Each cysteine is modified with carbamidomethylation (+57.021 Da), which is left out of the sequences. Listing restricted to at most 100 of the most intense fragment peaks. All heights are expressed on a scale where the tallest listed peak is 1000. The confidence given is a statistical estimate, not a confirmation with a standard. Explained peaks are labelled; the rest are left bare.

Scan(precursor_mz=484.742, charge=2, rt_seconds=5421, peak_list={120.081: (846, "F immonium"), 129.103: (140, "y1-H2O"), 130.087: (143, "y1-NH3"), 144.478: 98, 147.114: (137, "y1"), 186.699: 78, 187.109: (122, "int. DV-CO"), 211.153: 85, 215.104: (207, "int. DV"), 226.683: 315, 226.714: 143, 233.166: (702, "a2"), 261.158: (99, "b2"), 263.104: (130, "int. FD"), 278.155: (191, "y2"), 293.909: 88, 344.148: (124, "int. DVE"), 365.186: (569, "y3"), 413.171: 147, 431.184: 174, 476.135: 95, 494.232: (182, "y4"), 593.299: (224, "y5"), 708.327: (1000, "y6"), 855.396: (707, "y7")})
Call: IFDVESMK
How sure: 99%
Other candidates: -
Intensity explained: 82% | Cleavages seen: 7 of 7 | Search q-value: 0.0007 | Neutral mass: 967.469 Da

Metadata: The sample is from Homo sapiens. Conditions of this sample: strain: HEK293T; material: nuclear extract; extract: pull-down with biotinylated G4-containing core promoter DNA; treatment: vehicle (DMSO). Proteolysis: trypsin. MS2 spectra: HCD, acquired on Orbitrap Exploris 480.